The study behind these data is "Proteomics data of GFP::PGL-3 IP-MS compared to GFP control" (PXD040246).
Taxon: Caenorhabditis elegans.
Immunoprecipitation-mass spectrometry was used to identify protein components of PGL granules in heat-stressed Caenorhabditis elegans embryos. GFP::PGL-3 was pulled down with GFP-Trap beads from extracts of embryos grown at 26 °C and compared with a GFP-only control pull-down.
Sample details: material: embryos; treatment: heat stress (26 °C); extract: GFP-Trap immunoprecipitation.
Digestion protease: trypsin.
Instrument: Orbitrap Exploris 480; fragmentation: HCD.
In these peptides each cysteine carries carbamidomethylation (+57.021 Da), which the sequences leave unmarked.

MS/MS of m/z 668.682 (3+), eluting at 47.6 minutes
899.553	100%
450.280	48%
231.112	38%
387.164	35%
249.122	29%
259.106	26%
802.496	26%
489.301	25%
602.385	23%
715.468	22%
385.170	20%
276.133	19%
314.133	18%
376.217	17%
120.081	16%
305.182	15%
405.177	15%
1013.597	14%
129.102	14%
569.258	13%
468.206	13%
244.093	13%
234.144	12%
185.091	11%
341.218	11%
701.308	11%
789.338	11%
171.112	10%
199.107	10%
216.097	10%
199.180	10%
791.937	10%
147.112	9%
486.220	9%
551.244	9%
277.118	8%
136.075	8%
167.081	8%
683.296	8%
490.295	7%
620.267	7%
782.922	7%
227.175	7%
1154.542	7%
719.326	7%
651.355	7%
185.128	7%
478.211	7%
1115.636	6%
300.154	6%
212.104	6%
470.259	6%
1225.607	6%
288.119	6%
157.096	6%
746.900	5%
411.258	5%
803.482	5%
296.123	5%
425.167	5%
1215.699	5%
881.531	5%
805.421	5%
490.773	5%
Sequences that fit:
#1 EFQPTDATTNPSLILAASK - 0.99
Molecular formula: C88H142N22O31 | Theoretical neutral mass: 2003.0211 Da | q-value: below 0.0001 | From protein: Transaldolase (tald-1, Q966C7) | Residues: 25-43 | Species: Caenorhabditis elegans | Measured neutral mass: 2003.024 Da
Identified fragments: 120.081 is imm. F; 129.102 is y1-H2O; 147.112 is y1; 157.096 is int(PS-CO); 167.081 is int(PS-H2O); 171.112 is int(PT-CO); 185.091 is int(PS); 185.128 is int(LA); 199.107 is int(PT); 199.180 is int(LI-CO); 212.104 is int(NP); 216.097 is int(TN); 227.175 is int(LI); 234.144 is y2; 249.122 is a2; 259.106 is b2-H2O; 276.133 is int(FQ); 277.118 is b2; 288.119 is int(TDA); 296.123 is int(PTD-H2O); 305.182 is y3; 314.133 is int(PTD); 376.217 is y4; 385.170 is int(PTDA); 387.164 is b3-H2O; 405.177 is b3; 411.258 is int(PSLI); 450.280 is y9 2+; 486.220 is int(PTDAT); 489.301 is y5; 602.385 is y6; 715.468 is y7; 789.338 is b7; 802.496 is y8; 899.553 is y9; 1013.597 is y10; 1215.699 is y12